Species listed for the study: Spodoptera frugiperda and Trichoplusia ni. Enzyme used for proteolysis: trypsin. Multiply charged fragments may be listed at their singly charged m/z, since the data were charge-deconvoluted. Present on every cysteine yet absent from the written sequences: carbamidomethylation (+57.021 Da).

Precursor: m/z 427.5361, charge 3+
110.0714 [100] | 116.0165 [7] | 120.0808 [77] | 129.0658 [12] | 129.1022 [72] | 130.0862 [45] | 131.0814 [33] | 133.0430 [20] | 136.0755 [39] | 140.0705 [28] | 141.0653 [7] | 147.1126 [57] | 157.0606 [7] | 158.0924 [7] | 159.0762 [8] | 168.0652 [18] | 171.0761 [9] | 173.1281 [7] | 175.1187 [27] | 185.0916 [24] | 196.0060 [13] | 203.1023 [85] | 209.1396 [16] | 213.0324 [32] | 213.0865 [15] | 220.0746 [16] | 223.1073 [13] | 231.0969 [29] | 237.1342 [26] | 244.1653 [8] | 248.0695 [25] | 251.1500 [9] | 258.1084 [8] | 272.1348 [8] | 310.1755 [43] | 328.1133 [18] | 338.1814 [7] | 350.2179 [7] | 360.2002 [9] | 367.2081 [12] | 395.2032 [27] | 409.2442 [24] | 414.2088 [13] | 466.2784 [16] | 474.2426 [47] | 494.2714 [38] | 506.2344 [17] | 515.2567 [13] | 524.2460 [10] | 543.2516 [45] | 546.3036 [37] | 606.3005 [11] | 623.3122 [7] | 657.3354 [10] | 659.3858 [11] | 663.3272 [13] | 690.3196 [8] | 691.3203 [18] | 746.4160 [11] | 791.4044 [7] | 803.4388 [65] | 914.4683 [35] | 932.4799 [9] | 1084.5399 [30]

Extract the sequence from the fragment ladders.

Charge 3+ and m/z 427.5361 put the neutral mass of the precursor at 1279.586 Da.

y series, read from the C-terminus, beginning at water plus a proton (19.018):
y1 147.1126: +128.0948 = K
y2 310.1755: +163.0629 = Y
y3 409.2442: +99.0687 = V
y4 546.3036: +137.0594 = H
y5 659.3858: +113.0822 = L/I
y6 746.4160: +87.0302 = S
y7 803.4388: +57.0228 = G
y8 932.4799: +129.0411 = E
Taking the last y ion from MH+ leaves 348.11 = an unassigned stretch

That gives [348.11]EGSLHVYK; these steps do not settle the rest. L = Leu or Ile.

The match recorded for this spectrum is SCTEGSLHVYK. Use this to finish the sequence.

SC[Carbamidomethyl]T weighs 348.110, for the gap of 348.11.
Its calculated mass is 1279.587 Da, and the precursor gives 1279.586.

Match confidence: 0.99
Assigned peaks:
110.0714	imm(H)
129.1022	y1-H2O
130.0862	y1-NH3
133.0430	imm(C(cam))
136.0755	imm(Y)
147.1126	y1
220.0746	a2
248.0695	b2
310.1755	y2
338.1814	SLH internal
350.2179	LHV internal
395.2032	GSLH internal
409.2442	y3
546.3036	y4
659.3858	y5
746.4160	y6
803.4388	y7
914.4683	y8-H2O
932.4799	y8